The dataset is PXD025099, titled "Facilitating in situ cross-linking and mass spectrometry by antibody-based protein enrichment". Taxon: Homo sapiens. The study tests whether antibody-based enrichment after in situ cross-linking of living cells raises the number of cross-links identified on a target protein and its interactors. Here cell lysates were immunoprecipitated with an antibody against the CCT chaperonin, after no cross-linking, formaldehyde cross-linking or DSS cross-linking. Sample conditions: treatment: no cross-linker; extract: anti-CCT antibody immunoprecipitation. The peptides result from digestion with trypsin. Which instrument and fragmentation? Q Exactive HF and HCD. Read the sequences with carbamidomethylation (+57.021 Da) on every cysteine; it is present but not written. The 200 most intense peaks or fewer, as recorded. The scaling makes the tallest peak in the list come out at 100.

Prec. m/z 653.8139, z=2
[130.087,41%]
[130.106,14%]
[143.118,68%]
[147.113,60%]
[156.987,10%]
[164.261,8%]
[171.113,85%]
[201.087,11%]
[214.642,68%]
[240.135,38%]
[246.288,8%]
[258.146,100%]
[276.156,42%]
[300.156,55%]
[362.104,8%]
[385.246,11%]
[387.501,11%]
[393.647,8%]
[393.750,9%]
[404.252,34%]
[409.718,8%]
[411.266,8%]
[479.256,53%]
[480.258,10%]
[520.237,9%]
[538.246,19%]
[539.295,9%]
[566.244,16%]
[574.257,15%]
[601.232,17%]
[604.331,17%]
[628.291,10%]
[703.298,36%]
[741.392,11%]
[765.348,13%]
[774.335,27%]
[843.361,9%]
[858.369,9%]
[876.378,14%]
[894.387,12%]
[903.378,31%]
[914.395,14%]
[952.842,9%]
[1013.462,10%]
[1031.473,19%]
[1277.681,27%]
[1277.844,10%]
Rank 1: VAEIEHAEKEK + an aluminium ion in place of three protons (+23.958 Da) (site open) (confidence 0.90)
From protein: T-complex protein 1 subunit beta (CCT2, P78371)
Residues: 264-274
Assigned peaks:
y1-NH3	130.09
a2	143.12
y1	147.11
b2	171.11
int. AE	201.09
y2-H2O	258.15
y2	276.16
b3	300.16
int. E(+23.96)HA	362.10
y3	404.25
a5	538.25
b5	566.24
y5	604.33
b6	703.30
y6	741.39
b7	774.34
y7-H2O	876.38
y7	894.39
b8	903.38
b9-H2O	1013.46
b9	1031.47